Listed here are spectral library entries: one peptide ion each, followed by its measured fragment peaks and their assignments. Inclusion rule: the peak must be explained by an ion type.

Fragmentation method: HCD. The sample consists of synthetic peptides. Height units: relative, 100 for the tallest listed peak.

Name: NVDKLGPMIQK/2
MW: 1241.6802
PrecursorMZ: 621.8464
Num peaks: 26
101.070 15 Q immonium
129.102 100 y1-H2O
130.085 16 y1-NH3
147.113 37 y1
186.124 73 a2
214.118 26 b2
242.148 7 int IQ
244.129 23 int DK
257.160 16 y2-H2O
258.145 31 y2-NH3
275.172 20 y2
329.143 6 b3
388.253 10 y3
428.232 6 b8++
457.777 10 y8++
515.292 15 y9++
564.827 8 y10++
570.320 19 b5
612.836 19 precursor-H2O++
613.329 24 precursor-NH3++
616.344 20 y5
673.370 54 y6
786.456 35 y7
855.427 21 b8
914.547 12 y8
1029.578 45 y9
Assignment confidence: high

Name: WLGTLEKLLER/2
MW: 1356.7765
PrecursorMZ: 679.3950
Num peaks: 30
159.077 4 int GT
159.091 40 W immonium
171.112 6 int LG
175.119 35 y1
187.144 3 int TL-CO
215.138 4 int TL
272.176 72 a2
300.170 12 b2
304.163 9 y2
357.189 4 b3
401.200 3 int GTLE
417.243 13 y3
440.228 4 b4-H2O
450.779 6 y7++
501.307 7 y8++
520.808 6 y9-H2O++
529.813 18 y9++
530.328 31 y4
577.846 3 y10-NH3++
586.359 16 y10++
658.423 31 y5
670.885 8 precursor-NH3++
769.453 4 y6-H2O
770.440 3 y6-NH3
787.466 33 y6
900.549 25 y7
1001.598 12 y8
1040.607 8 y9-H2O
1058.621 100 y9
1171.707 21 y10
Assignment confidence: high